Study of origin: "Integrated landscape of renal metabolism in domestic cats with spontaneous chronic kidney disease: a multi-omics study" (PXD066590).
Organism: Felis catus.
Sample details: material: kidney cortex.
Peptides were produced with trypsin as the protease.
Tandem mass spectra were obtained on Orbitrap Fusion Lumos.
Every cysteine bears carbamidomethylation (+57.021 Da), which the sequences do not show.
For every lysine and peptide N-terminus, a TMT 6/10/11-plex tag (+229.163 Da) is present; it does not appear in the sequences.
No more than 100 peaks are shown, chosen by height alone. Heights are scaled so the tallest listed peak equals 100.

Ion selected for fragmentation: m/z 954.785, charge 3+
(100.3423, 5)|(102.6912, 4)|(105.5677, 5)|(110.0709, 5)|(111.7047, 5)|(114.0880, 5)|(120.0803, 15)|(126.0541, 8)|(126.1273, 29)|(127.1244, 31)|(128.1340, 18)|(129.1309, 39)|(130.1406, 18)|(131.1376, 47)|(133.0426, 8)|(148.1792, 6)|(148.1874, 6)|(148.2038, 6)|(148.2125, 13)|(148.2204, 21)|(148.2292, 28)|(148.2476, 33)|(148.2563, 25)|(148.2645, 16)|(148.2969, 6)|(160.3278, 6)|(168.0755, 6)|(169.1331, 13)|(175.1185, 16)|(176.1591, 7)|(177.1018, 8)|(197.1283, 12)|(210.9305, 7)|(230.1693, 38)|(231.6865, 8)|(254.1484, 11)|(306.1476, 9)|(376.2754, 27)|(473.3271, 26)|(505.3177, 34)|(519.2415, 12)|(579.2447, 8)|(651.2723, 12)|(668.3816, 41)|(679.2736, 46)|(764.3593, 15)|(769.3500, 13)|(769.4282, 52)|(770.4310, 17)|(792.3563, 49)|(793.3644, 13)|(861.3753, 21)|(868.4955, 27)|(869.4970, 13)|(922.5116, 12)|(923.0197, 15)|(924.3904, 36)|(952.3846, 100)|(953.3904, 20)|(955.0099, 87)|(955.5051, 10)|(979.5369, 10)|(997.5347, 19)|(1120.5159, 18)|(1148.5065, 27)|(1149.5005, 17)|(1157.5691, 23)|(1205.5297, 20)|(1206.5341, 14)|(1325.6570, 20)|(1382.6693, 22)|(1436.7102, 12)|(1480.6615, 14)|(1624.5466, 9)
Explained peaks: y1 +K (376.2754), y2 +E (505.3177), y3 +Y (668.3816), y4 +T (769.4282), y5 +V (868.4955), y6 +E (997.5347), y7 +C (1157.5691), y9 +PA (1325.6570), y10 +G (1382.6693), b2 +CE (519.2415), b3 +C (679.2736), b4 +I (792.3563), b5 +C (952.3846), b7 +PV (1148.5065), b8 +G (1205.5297), b10 +FQ (1480.6615), y6-H2O (979.5369), a3 (651.2723), a4 (764.3593), a5 (924.3904), a7 (1120.5159), int(PV-CO) (169.1331), int(PV) (197.1283), int(PVG) (254.1484), immonium F (120.0803), immonium C(cam) (133.0426), tag ion (230.1693), reporter ion (126.1273), reporter ion (127.1244), reporter ion (128.1340), reporter ion (129.1309), reporter ion (130.1406), reporter ion (131.1376), y4 13C (770.4310), b4 13C (793.3644), y5 13C (869.4970), b5 13C (953.3904), b7 13C (1149.5005), b8 13C (1206.5341)
Proposed sequence: CECICPVGFQGPACEVTYEK
Estimated confidence: 0.99
Modifications: only the fixed ones
Calculated mass: 2861.3262 Da
Bonds covered: 15 of 19
Protein's organism: Felis catus
Measured neutral mass: 2861.333 Da